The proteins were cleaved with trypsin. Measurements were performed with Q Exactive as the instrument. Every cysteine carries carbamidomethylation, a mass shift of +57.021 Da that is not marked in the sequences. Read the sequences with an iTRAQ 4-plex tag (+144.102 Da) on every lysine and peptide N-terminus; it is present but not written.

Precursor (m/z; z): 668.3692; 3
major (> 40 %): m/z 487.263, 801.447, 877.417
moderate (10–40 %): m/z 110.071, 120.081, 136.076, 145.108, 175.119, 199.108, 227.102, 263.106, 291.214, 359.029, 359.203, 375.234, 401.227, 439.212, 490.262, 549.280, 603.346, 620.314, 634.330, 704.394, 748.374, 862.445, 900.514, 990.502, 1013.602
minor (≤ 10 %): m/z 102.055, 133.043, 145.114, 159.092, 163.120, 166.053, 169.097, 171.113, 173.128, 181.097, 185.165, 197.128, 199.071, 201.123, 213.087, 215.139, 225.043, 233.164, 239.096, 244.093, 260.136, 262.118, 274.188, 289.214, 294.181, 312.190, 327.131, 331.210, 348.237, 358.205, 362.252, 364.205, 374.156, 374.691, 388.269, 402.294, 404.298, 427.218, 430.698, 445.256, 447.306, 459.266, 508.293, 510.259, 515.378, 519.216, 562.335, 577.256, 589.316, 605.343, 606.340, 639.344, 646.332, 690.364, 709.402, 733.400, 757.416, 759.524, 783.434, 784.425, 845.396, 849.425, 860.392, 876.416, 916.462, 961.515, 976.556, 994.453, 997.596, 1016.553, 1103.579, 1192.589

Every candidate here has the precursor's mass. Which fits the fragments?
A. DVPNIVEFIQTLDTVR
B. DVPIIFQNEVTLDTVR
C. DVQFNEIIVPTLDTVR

It is C, DVQFNEIIVPTLDTVR. How many b and y ions match? 8 for A, 8 for B and 18 for C.

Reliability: 0.99
Assignments: 175.12 (y1 +R); 274.19 (y2 +V); 375.23 (y3 +T); 490.26 (y4 +D); 603.35 (y5 +L); 704.39 (y6 +T); 801.45 (y7 +P); 401.23 (y7^2); 900.51 (y8 +V); 1013.60 (y9 +I); 260.14 (b1 +D); 359.20 (b2 +V); 487.26 (b3 +Q); 634.33 (b4 +F); 748.37 (b5 +N); 877.42 (b6 +E); 990.50 (b7 +I); 1103.58 (b8 +I); 358.21 (y3-NH3); 783.43 (y7-H2O); 784.43 (y7-NH3); 860.39 (b6-NH3); 331.21 (a2); 459.27 (a3); 606.34 (a4); 849.43 (a6); 171.11 (internal PT-CO); 173.13 (internal TV-CO); 181.10 (internal PT-H2O); 197.13 (internal VP); 199.11 (internal PT); 201.12 (internal TV); 215.14 (internal TL); 244.09 (internal NE); 262.12 (internal FN); 294.18 (internal PTL-H2O); 312.19 (internal PTL); 427.22 (internal PTLD); 519.22 (internal QFNE); 102.06 (imm(E)); 120.08 (imm(F)); 145.11 (intact tag)